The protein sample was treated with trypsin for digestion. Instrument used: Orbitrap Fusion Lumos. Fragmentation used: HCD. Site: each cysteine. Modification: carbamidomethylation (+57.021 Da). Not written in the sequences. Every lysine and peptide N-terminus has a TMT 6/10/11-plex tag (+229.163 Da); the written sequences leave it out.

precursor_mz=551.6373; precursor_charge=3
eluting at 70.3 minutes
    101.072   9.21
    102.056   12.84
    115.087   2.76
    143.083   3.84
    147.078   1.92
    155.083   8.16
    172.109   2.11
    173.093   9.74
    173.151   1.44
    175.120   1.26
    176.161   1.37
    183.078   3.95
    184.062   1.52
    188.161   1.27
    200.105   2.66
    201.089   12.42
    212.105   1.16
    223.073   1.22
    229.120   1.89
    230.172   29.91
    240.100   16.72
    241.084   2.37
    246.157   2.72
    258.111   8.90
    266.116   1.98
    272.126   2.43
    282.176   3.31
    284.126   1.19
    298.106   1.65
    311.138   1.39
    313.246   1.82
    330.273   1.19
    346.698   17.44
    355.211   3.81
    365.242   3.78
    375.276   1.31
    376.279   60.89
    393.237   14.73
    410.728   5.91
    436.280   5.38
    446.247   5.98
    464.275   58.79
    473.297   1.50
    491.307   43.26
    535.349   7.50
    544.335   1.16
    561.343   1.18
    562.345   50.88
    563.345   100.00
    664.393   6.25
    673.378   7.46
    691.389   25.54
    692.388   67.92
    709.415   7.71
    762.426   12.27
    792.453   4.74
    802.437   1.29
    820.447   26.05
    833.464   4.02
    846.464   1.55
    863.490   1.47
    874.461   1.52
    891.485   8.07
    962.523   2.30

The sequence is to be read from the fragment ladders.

Precursor m/z 551.6373 at 3+ works out to 1651.890 Da neutral mass.

From the C-terminus, the y series, with water plus one proton (19.018) as its origin:
y1 376.279: +357.261 = K(+229.16)
y2 491.307: +115.028 = D
y3 562.345: +71.038 = A
y4 691.389: +129.044 = E
y5 762.426: +71.037 = A
y6 833.464: +71.038 = A
The gap from the last y ion to the whole peptide (MH+) is 819.43, which corresponds to a gap, not read here

The b series is read from the N-terminus and starts from a proton (1.007):
b1 393.237: +392.230 = Y with the terminal +229.16
b2 464.275: +71.038 = A
b3 563.345: +99.070 = V
b4 692.388: +129.043 = E
b5 820.447: +128.059 = Q
b6 891.485: +71.038 = A
b7 962.523: +71.038 = A

Match = YAVEQAAEADK, mass (calc.) = 1651.882 Da.

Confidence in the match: 99%
Fragment matches:
y1 +K	376.28
y2 +D	491.31
y2++	246.16
y3 +A	562.35
y4 +E	691.39
y5 +A	762.43
y6 +A	833.46
b1 +Y	393.24
b2 +A	464.28
b3 +V	563.35
b4 +E	692.39
b5 +Q	820.45
b6 +A	891.49
b7 +A	962.52
y2-H2O	473.30
y3-H2O	544.34
y4-H2O	673.38
b5-H2O	802.44
b6-NH3	874.46
a1	365.24
a2	436.28
a3	535.35
a4	664.39
a5	792.45
a6	863.49
internal AA-CO	115.09
internal AA	143.08
internal QA-CO	172.11
internal AE-CO	173.09
internal AE-H2O	183.08
internal QA	200.11
internal AE	201.09
internal VE	229.12
internal EQ-H2O	240.10
internal EQ	258.11
internal AAE	272.13
imm Q	101.07
imm E	102.06
tag ion	230.17